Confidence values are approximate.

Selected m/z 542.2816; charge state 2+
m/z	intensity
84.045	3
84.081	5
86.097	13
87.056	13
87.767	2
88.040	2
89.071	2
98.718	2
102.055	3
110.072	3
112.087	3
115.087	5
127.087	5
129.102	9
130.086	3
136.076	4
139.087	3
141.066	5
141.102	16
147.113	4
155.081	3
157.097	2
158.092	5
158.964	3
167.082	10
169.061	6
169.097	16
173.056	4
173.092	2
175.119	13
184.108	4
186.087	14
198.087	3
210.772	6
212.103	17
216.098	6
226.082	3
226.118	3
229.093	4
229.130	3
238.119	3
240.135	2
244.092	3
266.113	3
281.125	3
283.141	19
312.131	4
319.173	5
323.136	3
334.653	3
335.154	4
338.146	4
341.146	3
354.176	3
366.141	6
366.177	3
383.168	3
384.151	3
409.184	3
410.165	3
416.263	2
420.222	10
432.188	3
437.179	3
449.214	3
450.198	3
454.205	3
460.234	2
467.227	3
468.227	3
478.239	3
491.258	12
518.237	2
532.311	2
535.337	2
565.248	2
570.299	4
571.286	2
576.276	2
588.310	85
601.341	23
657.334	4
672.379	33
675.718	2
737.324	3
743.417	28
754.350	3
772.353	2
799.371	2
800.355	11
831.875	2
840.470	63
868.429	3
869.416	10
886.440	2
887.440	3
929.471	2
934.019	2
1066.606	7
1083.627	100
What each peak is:
m/z 175.12: y1
m/z 416.26: y3
m/z 601.34: y5
m/z 672.38: y6
m/z 743.42: y7
m/z 840.47: y8
m/z 173.06: b2
m/z 244.09: b3
m/z 341.15: b4
m/z 158.09: y1-NH3
m/z 226.08: b3-H2O
m/z 323.14: b4-H2O
m/z 216.10: a3
m/z 240.14: int(APA)
m/z 84.05: imm Q-NH3
m/z 86.10: imm L/I
m/z 88.04: imm D
m/z 112.09: imm R-NH3
Suggested sequence: GDAPAAGQQLR
ID confidence: near certain, 99%
Mods: none; Formula: C44H74N16O16; Monoisotopic mass: 1082.5469 Da; Error: +1.6 ppm; Protein match: Putative Surface associated S-layer protein (NCAV_0187, A0A2K5AP30); Precursor neutral mass: 1082.549 Da; Cleavage: one end was not made by the enzyme

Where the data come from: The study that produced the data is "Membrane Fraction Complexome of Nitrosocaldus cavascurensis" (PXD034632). The sample was obtained from Candidatus Nitrosocaldus cavascurensis. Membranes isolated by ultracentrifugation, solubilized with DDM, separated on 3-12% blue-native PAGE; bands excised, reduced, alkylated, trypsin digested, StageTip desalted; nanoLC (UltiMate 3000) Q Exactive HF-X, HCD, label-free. Experimental condition: material: cell membrane fraction; medium: freshwater medium with 1 mM ammonium chloride and 1 mM pyruvate; setting: bioreactor batch culture at 68 °C, pH 7.0; extract: n-dodecyl-beta-D-maltoside solubilized membrane proteins, blue-native PAGE gel bands. Proteins were proteolysed with trypsin. The peak lists were processed by MaxQuant, which moves fragments of known charge to their 1+ m/z.